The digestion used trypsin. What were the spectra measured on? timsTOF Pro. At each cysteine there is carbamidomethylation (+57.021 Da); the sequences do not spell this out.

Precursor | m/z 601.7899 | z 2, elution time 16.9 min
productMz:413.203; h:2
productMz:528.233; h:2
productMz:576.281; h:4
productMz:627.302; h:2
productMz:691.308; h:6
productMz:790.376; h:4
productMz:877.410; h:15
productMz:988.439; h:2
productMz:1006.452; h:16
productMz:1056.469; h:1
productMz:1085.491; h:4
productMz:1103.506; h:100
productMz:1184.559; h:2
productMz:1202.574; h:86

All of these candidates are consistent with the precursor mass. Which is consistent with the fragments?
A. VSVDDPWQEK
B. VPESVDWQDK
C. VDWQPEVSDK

The answer is B.

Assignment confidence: 99%
Fragment annotation: b4 (413.20) | internal PESVD (528.23) | y4 (576.28) | b6 (627.30) | y5 (691.31) | y6 (790.38) | y7 (877.41) | y8-H2O (988.44) | y8 (1006.45) | b9 (1056.47) | y9-H2O (1085.49) | y9 (1103.51) | p (1202.57)